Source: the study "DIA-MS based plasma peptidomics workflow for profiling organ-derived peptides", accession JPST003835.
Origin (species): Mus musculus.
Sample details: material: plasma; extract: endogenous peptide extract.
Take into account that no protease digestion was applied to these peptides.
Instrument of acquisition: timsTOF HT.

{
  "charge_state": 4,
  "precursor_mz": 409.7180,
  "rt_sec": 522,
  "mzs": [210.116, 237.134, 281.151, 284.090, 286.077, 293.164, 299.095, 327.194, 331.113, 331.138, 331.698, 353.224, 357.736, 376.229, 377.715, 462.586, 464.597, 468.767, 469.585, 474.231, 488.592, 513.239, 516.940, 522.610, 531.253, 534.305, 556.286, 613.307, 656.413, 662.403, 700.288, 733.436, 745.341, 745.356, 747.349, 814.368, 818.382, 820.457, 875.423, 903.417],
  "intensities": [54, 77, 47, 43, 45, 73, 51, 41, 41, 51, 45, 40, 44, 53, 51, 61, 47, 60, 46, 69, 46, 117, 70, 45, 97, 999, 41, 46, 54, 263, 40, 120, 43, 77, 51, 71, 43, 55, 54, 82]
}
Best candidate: AGTRESVDSAKPRVY (prob. 0.90)
Mods: none; Error: +3.2 ppm; Matched intensity: 52%; Backbone bonds with an ion: 6 of 14; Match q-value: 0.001; Source protein: Vasopressin-neurophysin 2-copeptin (Avp, P35455); Protein positions: 154-168; Protein's organism: Mus musculus; Residues the ladder does not order: A1-T3, R4-D8, P12-R13, V14-Y15
Ions assigned: y2 = 281.151, y4 = 534.305, y5 = 662.403, y5++ = 331.698, y6 = 733.436, y7 = 820.457, y12+++ = 469.585, b9 = 903.417, a9 = 875.423, int TRES = 474.231